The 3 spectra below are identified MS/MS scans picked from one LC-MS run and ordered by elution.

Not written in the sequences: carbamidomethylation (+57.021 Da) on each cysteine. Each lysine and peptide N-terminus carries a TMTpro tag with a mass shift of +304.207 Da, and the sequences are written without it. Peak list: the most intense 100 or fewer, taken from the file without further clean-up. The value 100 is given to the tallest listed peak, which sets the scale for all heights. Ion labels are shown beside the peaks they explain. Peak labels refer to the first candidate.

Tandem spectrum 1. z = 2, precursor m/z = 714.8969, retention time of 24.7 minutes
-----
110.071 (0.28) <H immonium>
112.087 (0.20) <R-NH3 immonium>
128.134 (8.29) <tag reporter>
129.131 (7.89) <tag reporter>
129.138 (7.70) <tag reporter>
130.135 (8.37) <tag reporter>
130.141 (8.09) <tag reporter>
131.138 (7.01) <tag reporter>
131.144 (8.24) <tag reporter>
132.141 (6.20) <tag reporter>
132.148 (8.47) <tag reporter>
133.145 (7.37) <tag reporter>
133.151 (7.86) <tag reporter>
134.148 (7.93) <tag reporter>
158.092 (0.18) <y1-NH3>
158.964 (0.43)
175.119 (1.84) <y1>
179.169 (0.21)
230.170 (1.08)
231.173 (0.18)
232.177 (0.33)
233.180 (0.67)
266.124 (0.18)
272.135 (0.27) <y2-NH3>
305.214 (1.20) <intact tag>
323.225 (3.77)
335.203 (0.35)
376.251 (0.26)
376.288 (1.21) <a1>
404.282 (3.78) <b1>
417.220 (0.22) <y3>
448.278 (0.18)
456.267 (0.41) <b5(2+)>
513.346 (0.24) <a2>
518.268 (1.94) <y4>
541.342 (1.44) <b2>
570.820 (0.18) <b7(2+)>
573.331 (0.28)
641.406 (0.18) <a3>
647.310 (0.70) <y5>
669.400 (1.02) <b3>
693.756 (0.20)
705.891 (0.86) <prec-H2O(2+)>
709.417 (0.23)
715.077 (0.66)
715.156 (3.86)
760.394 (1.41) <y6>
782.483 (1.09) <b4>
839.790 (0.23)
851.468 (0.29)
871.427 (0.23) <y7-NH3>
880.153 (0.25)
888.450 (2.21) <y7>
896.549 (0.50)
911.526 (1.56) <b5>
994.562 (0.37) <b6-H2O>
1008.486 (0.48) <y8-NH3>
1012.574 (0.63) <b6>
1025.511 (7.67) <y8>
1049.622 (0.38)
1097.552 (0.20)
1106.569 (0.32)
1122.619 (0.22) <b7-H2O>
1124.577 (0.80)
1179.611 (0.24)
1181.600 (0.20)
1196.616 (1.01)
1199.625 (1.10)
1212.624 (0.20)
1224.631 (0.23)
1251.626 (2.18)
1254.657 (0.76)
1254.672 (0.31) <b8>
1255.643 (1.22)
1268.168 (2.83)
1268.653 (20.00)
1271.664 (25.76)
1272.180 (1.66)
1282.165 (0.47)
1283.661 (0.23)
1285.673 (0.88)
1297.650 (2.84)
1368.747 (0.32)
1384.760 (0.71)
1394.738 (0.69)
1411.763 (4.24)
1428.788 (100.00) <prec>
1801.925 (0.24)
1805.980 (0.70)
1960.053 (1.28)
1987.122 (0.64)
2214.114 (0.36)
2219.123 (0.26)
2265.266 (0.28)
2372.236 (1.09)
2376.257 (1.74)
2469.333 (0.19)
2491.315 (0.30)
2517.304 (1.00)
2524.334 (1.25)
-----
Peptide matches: {"VHQLETQNR": "90%"}
Precursor neutral mass: 1427.779 Da

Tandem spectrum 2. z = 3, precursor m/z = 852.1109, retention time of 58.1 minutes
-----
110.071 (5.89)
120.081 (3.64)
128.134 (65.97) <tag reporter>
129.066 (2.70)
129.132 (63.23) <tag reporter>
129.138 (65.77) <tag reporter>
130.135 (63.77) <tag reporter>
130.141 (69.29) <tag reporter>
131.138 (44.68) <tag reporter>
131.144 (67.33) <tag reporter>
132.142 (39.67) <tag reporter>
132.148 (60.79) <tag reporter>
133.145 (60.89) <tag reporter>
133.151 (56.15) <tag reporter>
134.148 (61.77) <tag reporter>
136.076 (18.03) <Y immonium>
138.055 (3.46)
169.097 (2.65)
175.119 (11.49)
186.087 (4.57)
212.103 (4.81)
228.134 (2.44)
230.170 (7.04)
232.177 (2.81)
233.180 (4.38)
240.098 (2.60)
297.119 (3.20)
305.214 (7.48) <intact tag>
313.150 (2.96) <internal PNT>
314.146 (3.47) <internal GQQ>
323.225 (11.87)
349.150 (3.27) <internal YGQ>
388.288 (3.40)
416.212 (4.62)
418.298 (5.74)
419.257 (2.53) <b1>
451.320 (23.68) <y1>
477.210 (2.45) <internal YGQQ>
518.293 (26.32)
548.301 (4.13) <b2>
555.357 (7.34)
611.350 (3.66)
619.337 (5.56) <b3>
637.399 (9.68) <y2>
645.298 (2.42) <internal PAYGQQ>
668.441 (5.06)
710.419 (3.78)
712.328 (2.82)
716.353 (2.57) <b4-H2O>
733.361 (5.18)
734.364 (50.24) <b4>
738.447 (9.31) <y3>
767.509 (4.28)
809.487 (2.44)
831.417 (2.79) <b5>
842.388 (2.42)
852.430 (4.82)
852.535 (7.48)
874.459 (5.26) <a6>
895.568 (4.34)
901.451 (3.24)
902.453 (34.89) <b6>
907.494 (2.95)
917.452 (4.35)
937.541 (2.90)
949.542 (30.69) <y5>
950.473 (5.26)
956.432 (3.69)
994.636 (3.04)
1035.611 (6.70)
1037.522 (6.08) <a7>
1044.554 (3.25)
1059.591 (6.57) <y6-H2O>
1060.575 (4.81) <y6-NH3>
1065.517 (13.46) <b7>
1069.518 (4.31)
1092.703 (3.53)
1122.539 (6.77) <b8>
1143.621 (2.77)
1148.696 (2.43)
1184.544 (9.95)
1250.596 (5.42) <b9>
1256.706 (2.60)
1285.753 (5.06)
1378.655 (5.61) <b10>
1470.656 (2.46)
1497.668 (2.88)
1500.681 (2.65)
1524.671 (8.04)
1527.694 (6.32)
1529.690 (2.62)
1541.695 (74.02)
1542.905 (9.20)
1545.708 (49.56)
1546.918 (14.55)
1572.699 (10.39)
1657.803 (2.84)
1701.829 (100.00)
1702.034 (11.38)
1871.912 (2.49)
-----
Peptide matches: {"NEADPAYGQQVQPNTWK": "99%"}
Precursor neutral mass: 2553.311 Da

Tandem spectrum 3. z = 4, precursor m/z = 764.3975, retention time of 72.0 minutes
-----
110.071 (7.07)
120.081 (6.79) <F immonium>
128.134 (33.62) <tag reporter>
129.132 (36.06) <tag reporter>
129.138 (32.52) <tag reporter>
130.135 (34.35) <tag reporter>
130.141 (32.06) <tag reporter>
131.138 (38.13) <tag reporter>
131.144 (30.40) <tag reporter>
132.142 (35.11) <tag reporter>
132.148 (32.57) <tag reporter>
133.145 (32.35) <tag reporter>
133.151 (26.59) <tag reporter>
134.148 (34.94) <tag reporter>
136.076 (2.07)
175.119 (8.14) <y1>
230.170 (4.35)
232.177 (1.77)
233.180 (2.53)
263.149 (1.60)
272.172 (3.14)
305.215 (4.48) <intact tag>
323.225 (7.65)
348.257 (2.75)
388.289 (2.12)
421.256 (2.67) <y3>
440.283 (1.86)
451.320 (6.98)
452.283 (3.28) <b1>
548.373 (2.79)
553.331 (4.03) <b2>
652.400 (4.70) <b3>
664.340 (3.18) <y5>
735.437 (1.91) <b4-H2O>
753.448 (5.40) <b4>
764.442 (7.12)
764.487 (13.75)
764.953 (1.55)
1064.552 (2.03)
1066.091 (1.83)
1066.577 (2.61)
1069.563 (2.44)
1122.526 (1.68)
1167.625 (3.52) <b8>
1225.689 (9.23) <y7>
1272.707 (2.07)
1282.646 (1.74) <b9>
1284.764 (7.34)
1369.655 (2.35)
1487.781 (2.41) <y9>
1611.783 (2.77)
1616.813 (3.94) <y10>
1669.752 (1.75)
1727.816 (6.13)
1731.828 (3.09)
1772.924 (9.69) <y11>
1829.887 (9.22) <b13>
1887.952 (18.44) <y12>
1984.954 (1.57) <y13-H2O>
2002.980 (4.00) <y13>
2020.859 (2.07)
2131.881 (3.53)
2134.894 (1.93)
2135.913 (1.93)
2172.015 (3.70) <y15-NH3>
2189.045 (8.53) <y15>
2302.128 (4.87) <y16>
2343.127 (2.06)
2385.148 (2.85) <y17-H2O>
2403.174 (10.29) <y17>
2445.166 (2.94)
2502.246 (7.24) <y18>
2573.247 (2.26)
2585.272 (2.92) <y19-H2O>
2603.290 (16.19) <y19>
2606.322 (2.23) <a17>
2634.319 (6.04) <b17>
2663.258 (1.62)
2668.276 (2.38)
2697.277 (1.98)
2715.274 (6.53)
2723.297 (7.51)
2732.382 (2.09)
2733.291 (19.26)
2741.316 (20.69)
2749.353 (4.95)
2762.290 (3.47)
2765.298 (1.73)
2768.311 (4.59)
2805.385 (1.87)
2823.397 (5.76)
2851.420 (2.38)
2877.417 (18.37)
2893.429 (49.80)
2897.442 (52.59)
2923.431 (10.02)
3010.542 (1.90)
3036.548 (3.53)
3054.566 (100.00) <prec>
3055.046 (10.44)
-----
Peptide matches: {"FTVTIGEDDREFDKENEVFR": "99%"}
Precursor neutral mass: 3053.561 Da

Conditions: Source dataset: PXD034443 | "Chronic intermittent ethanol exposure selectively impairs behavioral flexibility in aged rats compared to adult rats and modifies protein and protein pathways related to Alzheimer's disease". Sampled organism(s): Rattus norvegicus. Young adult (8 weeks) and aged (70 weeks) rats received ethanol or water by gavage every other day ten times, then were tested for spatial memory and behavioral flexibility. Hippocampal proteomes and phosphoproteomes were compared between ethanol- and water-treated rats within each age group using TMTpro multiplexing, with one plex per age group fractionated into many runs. Sample details: material: hippocampus; time: aged (70 weeks old at start); tmt mix: ethanol gavage and water gavage rats; fraction: 21. Peptides were produced with trypsin as the protease. The instrument used was Q Exactive HF.